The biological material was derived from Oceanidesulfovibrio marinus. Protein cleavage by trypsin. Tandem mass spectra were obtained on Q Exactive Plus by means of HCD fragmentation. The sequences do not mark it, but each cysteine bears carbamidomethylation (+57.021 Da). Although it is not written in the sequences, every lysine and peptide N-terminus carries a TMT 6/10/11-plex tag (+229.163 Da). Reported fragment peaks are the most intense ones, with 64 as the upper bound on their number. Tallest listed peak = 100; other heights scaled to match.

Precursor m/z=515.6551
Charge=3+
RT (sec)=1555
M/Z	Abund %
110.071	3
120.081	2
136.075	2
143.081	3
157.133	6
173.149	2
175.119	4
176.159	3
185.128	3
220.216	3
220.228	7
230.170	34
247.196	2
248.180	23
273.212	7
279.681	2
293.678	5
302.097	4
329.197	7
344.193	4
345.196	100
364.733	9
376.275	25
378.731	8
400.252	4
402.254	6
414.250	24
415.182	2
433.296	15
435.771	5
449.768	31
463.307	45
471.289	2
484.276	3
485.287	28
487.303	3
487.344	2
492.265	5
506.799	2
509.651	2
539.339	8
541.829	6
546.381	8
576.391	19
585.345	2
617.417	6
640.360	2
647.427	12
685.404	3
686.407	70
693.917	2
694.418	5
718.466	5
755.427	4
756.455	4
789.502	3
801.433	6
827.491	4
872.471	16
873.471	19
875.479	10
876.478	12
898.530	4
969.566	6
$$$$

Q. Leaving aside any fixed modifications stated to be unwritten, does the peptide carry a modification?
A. No modification to report.

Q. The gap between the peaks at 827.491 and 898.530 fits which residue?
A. Delta = 71.039; match: alanine (A) (residue mass 71.037).

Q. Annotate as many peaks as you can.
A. 376.275: y1 +K | 463.307: y2 +S | 576.391: y3 +L | 647.427: y4 +A | 718.466: y5 +A | 789.502: y6 +A | 293.678: b3(2+) +RAE | 329.197: b4(2+) +A | 756.455: b5 +V | 378.731: b5(2+) | 827.491: b6 +A | 414.250: b6(2+) | 898.530: b7 +A | 449.768: b7(2+) | 969.566: b8 +A | 485.287: b8(2+) | 541.829: b9(2+) +L | 585.345: b10(2+) +S | 640.360: b4-NH3 | 509.651: parent-H2O(3+) | 230.170: intact tag

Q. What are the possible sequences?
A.
1. RAEAVAAALSK (99%)